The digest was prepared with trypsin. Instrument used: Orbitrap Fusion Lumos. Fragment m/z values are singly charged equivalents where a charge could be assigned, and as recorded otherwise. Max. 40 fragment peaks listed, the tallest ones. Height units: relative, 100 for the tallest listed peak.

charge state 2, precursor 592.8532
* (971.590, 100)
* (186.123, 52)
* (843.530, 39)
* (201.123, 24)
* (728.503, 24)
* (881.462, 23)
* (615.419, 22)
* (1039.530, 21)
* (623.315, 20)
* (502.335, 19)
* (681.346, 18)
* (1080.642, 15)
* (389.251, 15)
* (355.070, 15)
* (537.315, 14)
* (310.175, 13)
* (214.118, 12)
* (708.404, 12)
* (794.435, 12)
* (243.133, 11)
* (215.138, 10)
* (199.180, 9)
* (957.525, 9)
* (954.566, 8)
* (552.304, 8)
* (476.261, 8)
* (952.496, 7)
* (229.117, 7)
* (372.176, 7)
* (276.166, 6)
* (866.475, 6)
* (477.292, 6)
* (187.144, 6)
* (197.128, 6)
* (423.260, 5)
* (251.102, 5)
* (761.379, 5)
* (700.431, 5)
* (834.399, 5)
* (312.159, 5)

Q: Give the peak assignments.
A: 276.166 (y2), 389.251 (y3), 502.335 (y4), 615.419 (y5), 728.503 (y6), 843.530 (y7), 971.590 (y8), 214.118 (b2), 954.566 (y8-NH3), 477.292 (y8-H2O++), 186.123 (a2), 187.144 (int. LT-CO), 197.128 (int. LT-H2O), 201.123 (int. DL-CO), 215.138 (int. LT), 229.117 (int. DL)

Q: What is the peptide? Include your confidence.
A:
- NVQDLLILTR (firm, 99%)

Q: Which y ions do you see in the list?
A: y2, y3, y4, y5, y6, y7 and y8.

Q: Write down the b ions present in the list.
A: b2.

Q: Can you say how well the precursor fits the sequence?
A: The calculated m/z is 592.8535, so the error is -0.5 ppm.